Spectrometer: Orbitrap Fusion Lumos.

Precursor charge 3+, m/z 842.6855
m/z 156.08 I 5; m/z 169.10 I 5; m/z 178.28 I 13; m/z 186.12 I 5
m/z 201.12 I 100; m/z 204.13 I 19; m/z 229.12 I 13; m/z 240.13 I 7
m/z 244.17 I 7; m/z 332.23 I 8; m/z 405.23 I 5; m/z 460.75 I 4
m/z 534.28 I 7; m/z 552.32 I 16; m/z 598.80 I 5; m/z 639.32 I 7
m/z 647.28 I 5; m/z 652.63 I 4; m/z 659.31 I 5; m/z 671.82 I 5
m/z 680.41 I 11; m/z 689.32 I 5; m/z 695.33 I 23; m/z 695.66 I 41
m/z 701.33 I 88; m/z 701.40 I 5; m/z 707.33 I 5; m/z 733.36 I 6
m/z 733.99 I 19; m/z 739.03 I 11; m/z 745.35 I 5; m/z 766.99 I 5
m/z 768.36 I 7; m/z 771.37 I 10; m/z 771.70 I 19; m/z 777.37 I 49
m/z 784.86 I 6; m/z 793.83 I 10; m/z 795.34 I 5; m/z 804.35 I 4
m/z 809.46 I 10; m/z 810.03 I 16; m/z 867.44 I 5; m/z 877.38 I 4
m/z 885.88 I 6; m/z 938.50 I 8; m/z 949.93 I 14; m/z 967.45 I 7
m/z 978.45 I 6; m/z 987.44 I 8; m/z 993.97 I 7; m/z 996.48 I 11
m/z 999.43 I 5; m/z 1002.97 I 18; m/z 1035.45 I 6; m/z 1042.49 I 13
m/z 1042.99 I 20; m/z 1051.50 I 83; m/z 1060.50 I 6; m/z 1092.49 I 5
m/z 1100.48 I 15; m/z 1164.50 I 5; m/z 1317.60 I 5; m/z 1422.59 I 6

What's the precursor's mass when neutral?
Using (m/z − 1.00728) × 3, the mass is 2525.035 Da.

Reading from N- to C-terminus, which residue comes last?
That is lysine (K).

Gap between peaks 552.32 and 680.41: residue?
Subtraction gives 128.09, which matches the residue mass of lysine (K) (128.09).

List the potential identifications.
DLPAQRGEES(ph)S(ph)EEEEKGYKGK (prob. 99%)

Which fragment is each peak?
y2 204.13
y3 332.23
y5 552.32
y6 680.41
y7 809.46
y7^2 405.23
y8 938.50
y9^2 534.28
y10^2 598.80
y20^3 804.35
b2 229.12
b8 867.44
b9 996.48
y2-H2O 186.12
y8-H2O^2 460.75
y19-H3PO4^2 1100.48
a2 201.12
parent-H3PO4^3 810.03
int. PAQRGE 639.32